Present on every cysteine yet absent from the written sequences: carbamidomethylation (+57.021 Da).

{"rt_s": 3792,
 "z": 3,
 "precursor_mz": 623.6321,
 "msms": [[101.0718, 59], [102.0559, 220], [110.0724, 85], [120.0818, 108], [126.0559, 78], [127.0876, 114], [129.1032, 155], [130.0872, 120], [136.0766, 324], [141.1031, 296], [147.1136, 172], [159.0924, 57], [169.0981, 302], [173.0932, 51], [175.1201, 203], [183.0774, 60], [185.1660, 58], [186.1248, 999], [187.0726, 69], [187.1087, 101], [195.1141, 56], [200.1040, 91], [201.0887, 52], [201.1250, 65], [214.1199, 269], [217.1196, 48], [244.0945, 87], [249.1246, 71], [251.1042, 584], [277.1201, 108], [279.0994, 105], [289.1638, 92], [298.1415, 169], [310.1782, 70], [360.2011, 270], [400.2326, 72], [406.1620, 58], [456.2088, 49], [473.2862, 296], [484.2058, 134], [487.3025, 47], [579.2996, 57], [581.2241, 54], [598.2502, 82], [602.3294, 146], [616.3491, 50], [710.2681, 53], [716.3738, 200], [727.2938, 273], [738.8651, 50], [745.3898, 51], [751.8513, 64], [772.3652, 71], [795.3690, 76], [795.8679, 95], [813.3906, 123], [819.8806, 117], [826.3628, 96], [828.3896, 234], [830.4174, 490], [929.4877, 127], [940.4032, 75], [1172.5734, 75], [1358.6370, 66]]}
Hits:
- NVPAEGENEVNNELANR | confident, 99%
Modifications: none
Error: +4.5 ppm
Intensity explained: 58%
From protein: CYFIP-related Rac1 interactor B (CYRIB, Q9NUQ9)
Organism: Homo sapiens
Neutral mass: 1867.874 Da
Order not shown by the fragments: N1-V2, P3-E5, G6-E7, N8-E9
Peak identities: 175.1201 [y1] | 289.1638 [y2] | 360.2011 [y3] | 473.2862 [y4] | 602.3294 [y5] | 716.3738 [y6] | 830.4174 [y7] | 929.4877 [y8] | 1172.5734 [y10] | 1358.6370 [y12] | 828.3896 [y15++] | 214.1199 [b2] | 940.4032 [b9] | 813.3906 [y7-NH3] | 819.8806 [y15-NH3++] | 186.1248 [a2] | 141.1031 [PA-CO internal] | 169.0981 [PA internal] | 173.0932 [AE-CO internal] | 183.0774 [AE-H2O internal] | 187.0726 [EG internal] | 201.0887 [AE internal] | 244.0945 [EN internal] | 298.1415 [PAE internal] | 484.2058 [PAEGE internal] | 598.2502 [PAEGEN internal] | 102.0559 [immonium E]

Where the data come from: organism=Homo sapiens. Sample details: material: saliva; clinical group: healthy; fraction: 7. The spectra were recorded with HCD fragmentation.